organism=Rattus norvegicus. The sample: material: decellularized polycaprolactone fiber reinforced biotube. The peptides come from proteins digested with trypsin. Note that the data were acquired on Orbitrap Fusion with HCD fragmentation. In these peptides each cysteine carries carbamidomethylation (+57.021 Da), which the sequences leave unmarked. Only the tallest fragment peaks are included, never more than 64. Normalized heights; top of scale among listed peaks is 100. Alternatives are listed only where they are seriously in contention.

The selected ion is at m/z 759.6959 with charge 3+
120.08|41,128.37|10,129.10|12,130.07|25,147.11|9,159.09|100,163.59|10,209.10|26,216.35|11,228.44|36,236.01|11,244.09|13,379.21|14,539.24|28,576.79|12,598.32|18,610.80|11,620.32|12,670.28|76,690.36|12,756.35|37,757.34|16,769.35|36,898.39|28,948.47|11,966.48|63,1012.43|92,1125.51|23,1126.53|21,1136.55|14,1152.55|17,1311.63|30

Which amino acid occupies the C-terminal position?
Arginine [R].

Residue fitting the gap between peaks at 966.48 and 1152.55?
Measured gap 186.07 versus residue mass 186.08: a match to tryptophan (W).

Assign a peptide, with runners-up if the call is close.
AHFGQGTGPIWLNEVMCFGR
Confidence: almost certain
Close rivals: none found

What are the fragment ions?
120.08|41 [imm(F)],128.37|10 [?],129.10|12 [?],130.07|25 [?],147.11|9 [?],159.09|100 [imm(W)],163.59|10 [?],209.10|26 [b(2)],216.35|11 [?],228.44|36 [?],236.01|11 [?],244.09|13 [int NE],379.21|14 [y(3)],539.24|28 [y(4)],576.79|12 [b(11)^2+],598.32|18 [?],610.80|11 [?],620.32|12 [?],670.28|76 [y(5)],690.36|12 [b(13)^2+],756.35|37 [b(8)],757.34|16 [?],769.35|36 [y(6)],898.39|28 [y(7)],948.47|11 [b(10)-18],966.48|63 [b(10)],1012.43|92 [y(8)],1125.51|23 [y(9)],1126.53|21 [?],1136.55|14 [?],1152.55|17 [b(11)],1311.63|30 [?]

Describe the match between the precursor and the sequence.
The calculated m/z is 759.6946, so the error is +1.7 ppm.